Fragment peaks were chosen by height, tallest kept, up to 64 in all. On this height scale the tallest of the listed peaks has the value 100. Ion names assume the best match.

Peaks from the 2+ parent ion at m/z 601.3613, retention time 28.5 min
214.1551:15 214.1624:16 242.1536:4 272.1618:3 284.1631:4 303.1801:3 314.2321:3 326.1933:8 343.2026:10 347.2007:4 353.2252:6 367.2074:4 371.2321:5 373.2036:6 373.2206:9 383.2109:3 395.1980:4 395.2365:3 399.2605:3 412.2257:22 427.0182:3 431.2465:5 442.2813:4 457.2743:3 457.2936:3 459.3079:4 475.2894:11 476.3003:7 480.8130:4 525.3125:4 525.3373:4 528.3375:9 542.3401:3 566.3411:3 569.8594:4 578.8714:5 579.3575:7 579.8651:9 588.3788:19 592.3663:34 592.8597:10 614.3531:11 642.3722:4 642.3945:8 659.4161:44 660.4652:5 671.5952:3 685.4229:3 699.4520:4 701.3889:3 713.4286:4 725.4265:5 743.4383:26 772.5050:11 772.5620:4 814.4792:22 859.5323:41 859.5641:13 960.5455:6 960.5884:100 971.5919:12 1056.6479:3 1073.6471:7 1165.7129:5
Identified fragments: y3 (347.2007), y4 (475.2894), y5 (588.3788), y6 (659.4161), y7 (772.5050), y8 (859.5323), y9 (960.5884), y10 (1073.6471), b2 (242.1536), b3 (343.2026), b6 (614.3531), y4-H2O (457.2743), y6-NH3 (642.3945), y10-NH3 (1056.6479), y10-H2O²⁺ (528.3375), b4-H2O (412.2257), b5-H2O (525.3125), a2 (214.1551), p-H2O²⁺ (592.3663), p-NH3²⁺ (592.8597), internal-SLA (272.1618), internal-LKE-H2O (353.2252), internal-LKE (371.2321)
Proposed peptide: [Carbamidomethyl]-ALTSLALKEAK
Probability correct: 85%
Monoisotopic mass: 1200.7078 Da; Error: +0.2 ppm; Matched intensity: 61%; Bond coverage: 8 of 10; Observed mass: 1200.708 Da

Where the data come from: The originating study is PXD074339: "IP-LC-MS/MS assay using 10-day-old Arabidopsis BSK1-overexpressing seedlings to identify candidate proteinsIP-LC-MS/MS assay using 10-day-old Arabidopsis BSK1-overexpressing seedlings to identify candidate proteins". The material is from Arabidopsis thaliana. Experimental condition: material: seedlings; time: 10 days; extract: anti-GFP immunoprecipitation. The peptides come from proteins digested with trypsin. For these measurements the instrument was timsTOF Pro and fragmentation was done by CID.